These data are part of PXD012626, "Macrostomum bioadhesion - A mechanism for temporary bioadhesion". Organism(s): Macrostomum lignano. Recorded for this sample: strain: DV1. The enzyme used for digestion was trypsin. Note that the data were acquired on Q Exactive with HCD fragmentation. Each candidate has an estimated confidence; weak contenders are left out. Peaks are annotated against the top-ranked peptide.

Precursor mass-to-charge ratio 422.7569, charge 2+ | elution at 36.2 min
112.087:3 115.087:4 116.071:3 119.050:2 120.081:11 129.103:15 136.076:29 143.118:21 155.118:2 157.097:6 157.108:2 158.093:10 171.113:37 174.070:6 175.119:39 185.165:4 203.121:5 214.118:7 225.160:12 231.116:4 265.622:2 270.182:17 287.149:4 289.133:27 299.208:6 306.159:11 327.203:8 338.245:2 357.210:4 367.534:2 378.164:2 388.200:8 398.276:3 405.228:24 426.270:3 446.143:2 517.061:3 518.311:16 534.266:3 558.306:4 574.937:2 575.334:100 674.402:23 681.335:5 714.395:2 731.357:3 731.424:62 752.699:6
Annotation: 175.119 [y1] | 306.159 [y2] | 405.228 [y3] | 518.311 [y4] | 575.334 [y5] | 674.402 [y6] | 731.424 [y7] | 171.113 [b2] | 270.182 [b3] | 327.203 [b4] | 157.108 [y1-H2O] | 158.093 [y1-NH3] | 289.133 [y2-NH3] | 388.200 [y3-NH3] | 558.306 [y5-NH3] | 714.395 [y7-NH3] | 143.118 [a2] | 299.208 [a4] | 129.103 [internal GV-CO] | 157.097 [internal GV] | 203.121 [internal VM-CO] | 214.118 [internal GVG] | 231.116 [internal VM] | 112.087 [immonium R-NH3]
Proposed peptide: LGVGLVMR
Probability: 0.99
Mods: none; Formula: C37H69N11O9S; Monoisotopic mass: 843.5000 Da; Backbone bonds with an ion: 7 of 7; Observed mass: 843.499 Da; Order not fixed by the main ion series: none